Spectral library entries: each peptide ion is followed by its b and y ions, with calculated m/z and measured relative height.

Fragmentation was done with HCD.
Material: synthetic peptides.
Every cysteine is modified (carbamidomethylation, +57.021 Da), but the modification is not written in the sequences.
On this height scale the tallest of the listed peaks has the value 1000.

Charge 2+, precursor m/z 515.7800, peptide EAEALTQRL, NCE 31
132.102|20 y1
201.087|330 b2
259.158|10 y4^2+
288.203|70 y2
315.700|20 y5^2+
330.130|80 b3
401.167|30 b4
416.262|210 y3
517.309|1000 y4
630.393|600 y5
701.430|570 y6
830.473|320 y7
901.510|50 y8

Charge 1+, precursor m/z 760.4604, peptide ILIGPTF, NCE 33
227.175|430 b2
267.134|240 y2
364.187|1000 y3
397.281|90 b4
421.208|780 y4
534.292|260 y5

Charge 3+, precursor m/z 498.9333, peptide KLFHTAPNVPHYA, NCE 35
242.186|20 b2
244.119|20 y4^2+
253.118|340 y2
263.660|220 b4^2+
314.184|320 b5^2+
349.703|120 b6^2+
389.255|30 b3
390.177|300 y3
398.229|80 b7^2+
399.201|440 y7^2+
455.251|170 b8^2+
487.230|1000 y4
504.785|120 b9^2+
526.314|260 b4
553.311|30 b10^2+
553.773|30 y10^2+
586.298|110 y5
621.841|10 b11^2+
627.361|30 b5
698.398|150 b6
700.341|110 y6
797.394|260 y7
868.431|30 y8
909.494|70 b8
969.479|30 y9
1008.562|50 b9

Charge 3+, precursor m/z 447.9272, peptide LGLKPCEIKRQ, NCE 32
147.076|40 y1
171.113|110 b2
272.682|80 y4^2+
284.197|10 b3
303.178|70 y2
417.219|60 y6^2+
431.272|180 y3
465.745|1000 y7^2+
529.792|560 y8^2+
544.357|110 y4
586.334|90 y9^2+
614.845|850 y10^2+
673.399|100 y5
798.418|40 b7
833.430|100 y6
930.483|950 y7
1058.578|20 y8

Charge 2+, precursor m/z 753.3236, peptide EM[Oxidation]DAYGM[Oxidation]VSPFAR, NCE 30
175.119|127 y1
246.156|89 y2
277.085|114 b2
392.112|139 b3
393.224|38 y3
463.149|139 b4
490.277|557 y4
577.309|671 y5
626.213|38 b5
676.378|380 y6
823.413|165 y7
830.270|25 b7
880.435|1000 y8
1043.498|532 y9
1114.535|114 y10
1229.562|203 y11

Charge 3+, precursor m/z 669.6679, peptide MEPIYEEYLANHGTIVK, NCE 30
147.113|210 y1
246.181|140 y2
261.090|430 b2
327.700|10 y6^2+
358.143|20 b3
359.265|40 y3
384.722|20 y7^2+
420.240|50 y8^2+
460.313|60 y4
476.782|40 y9^2+
517.334|170 y5
558.314|100 y10^2+
622.835|120 y11^2+
654.393|150 y6
687.357|170 y12^2+
768.436|210 y7
768.888|1000 y13^2+
825.430|200 y14^2+
839.473|370 y8
873.957|610 y15^2+
952.557|250 y9
1115.621|200 y10
1244.663|150 y11
1373.706|120 y12
1536.769|110 y13

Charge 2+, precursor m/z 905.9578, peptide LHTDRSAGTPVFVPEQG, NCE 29
204.098|310 y2
251.150|80 b2
333.140|50 y3
352.198|10 b3
430.193|1000 y4
470.236|30 b9^2+
518.762|40 b10^2+
529.262|90 y5
568.296|220 b11^2+
641.831|190 b12^2+
691.365|70 b13^2+
739.891|10 b14^2+
781.395|20 b7
838.417|10 b8
872.451|20 y8
939.464|90 b9
1135.585|120 b11
1282.654|170 b12
1381.722|600 b13
1560.765|10 y15
1607.818|20 b15

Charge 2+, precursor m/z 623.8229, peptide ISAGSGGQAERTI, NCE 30
201.123|720 b2
272.160|40 b3
329.182|110 b4
416.214|50 b5
459.736|40 y9^2+
473.235|40 b6
488.246|50 y10^2+
523.765|100 y11^2+
530.257|30 b7
558.276|70 b12^2+
567.281|70 y12^2+
717.389|180 y6
774.410|410 y7
831.432|990 y8
918.464|540 y9
975.485|1000 y10
1046.522|860 y11
1115.544|80 b12
1133.555|610 y12